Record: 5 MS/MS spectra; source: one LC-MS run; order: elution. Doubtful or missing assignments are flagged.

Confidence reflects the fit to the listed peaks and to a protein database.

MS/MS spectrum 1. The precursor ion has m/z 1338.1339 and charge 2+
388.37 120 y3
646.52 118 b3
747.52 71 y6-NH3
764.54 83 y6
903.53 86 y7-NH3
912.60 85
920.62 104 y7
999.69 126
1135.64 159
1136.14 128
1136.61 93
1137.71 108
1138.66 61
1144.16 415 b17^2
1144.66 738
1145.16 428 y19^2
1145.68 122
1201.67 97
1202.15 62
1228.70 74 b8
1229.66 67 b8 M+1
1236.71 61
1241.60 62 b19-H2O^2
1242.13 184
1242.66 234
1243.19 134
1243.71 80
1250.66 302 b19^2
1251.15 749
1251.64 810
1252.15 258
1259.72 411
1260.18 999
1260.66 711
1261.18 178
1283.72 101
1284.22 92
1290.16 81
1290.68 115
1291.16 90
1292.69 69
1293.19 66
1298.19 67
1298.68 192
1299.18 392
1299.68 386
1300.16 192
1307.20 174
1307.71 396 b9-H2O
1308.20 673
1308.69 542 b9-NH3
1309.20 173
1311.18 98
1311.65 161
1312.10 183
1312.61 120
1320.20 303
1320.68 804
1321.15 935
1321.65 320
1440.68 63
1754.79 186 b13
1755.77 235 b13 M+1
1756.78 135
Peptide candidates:
* [TMT6plex]-RMEFTSSC[Carbamidomethyl]PNVSERNFDNVR with an M+1 precursor (0.75)

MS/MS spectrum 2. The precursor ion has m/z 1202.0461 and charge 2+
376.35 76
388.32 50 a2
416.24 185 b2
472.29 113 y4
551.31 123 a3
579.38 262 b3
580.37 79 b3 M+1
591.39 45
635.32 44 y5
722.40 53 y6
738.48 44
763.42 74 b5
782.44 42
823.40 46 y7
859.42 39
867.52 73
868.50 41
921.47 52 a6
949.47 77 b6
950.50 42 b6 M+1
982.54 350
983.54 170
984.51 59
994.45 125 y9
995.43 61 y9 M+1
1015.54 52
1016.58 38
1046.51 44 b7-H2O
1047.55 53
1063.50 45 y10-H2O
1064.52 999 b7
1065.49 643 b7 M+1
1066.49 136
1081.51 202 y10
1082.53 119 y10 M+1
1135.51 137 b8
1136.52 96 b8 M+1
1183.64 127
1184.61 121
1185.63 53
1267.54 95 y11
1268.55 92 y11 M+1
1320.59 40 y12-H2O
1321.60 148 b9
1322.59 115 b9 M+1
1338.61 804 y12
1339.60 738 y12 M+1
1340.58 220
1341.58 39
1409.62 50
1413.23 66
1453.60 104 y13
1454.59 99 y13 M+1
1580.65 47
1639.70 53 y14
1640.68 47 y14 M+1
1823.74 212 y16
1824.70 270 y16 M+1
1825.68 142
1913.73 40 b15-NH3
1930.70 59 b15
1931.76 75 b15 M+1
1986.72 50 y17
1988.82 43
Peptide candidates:
* [TMT6plex]-GEYPSWDAWSGNTSYPAER with an M+1 precursor (0.85)
* [TMT6plex]-GEYPSWDAWSGN[Deamidated]TSYPAER (0.15)
The 1 Da shift has two readings: isotope or deamidation.
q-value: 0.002; Protein: Beta-crystallin A4 (CRYBA4, P11842)

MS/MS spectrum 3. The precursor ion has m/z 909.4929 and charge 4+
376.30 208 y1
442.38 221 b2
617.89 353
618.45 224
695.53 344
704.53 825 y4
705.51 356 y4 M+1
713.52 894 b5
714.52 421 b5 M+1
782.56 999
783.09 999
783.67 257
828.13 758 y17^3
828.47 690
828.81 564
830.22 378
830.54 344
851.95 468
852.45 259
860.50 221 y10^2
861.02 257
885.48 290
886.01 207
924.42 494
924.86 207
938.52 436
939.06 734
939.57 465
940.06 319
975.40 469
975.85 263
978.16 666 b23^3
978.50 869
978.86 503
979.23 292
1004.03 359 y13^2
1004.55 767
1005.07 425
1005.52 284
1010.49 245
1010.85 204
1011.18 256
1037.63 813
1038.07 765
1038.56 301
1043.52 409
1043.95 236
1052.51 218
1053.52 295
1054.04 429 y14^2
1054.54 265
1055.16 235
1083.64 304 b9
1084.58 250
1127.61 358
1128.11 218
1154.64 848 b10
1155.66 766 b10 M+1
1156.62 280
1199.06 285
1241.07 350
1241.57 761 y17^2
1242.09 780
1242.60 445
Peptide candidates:
* [TMT6plex]-VIISAPSADAPMFVMGVN[Deamidated]HEK[TMT6plex]YNNTLK[TMT6plex] (0.55)
* [TMT6plex]-VIISAPSADAPMFVMGVNHEK[TMT6plex]YN[Deamidated]NTLK[TMT6plex] (0.25)
* [TMT6plex]-VIISAPSADAPMFVMGVNHEK[TMT6plex]YNN[Deamidated]TLK[TMT6plex] (0.10)
The doubt is over which residue is modified.

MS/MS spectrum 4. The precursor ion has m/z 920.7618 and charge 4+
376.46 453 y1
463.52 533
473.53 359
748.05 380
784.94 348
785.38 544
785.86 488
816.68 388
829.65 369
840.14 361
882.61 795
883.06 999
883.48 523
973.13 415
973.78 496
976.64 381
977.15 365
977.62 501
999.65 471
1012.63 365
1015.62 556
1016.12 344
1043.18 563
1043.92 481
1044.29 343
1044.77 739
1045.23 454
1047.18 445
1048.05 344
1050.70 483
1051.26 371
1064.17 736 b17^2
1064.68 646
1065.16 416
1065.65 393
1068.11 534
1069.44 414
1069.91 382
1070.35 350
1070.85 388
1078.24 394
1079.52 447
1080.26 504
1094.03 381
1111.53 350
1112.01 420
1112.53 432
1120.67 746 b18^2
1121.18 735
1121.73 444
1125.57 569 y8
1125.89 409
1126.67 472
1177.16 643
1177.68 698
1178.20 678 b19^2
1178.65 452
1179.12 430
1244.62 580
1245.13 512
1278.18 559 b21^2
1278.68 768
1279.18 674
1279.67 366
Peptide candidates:
* [TMT6plex]-ISLPLPNFSSLNLRETN[Deamidated]LDSLPLVDTHSK[TMT6plex] (0.25)
* [TMT6plex]-ISLPLPN[Deamidated]FSSLNLRETNLDSLPLVDTHSK[TMT6plex] (0.25)
* [TMT6plex]-ISLPLPNFSSLN[Deamidated]LRETNLDSLPLVDTHSK[TMT6plex] (0.15)
The doubt is over which residue is modified.

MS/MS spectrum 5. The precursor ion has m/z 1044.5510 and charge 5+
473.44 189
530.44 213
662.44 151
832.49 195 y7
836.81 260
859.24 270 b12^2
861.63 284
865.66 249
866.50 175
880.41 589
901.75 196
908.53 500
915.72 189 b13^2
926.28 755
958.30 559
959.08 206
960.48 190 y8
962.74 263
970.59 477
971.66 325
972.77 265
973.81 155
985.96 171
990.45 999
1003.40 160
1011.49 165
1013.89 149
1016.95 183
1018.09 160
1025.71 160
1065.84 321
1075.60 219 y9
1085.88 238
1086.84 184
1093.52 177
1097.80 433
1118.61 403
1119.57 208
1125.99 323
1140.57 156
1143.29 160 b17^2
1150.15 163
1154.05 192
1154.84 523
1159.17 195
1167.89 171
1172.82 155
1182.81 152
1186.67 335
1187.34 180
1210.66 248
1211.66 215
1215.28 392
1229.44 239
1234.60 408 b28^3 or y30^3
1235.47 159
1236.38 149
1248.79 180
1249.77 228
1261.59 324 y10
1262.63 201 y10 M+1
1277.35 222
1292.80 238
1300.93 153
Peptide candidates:
* [TMT6plex]-K[TMT6plex]IEDLGAAMEEALILDNK[TMT6plex]YTEHSTVGLAQQWDQLDQLGMR with an M+1 precursor (0.50)

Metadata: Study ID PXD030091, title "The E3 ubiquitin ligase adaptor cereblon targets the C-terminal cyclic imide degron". The study's record names Homo sapiens and Bos taurus. The study maps C-terminal cyclic imide post-translational modifications in proteins and tests whether the E3 ligase adaptor cereblon recognises them as degrons. Proteomes of tissues (red blood cells, bovine lens) and human cell lines were profiled by TMT-labelled quantitative proteomics to see how cereblon regulates these modifications globally. Conditions of this sample: material: eye lens; extract: tryptic peptides, high-pH reversed-phase fraction; fraction: 4. Digestion was done with trypsin. Mass spectrometer Orbitrap Fusion Lumos, fragmentation CID. Fragments were measured at unit resolution, so match them within 0.5 m/z.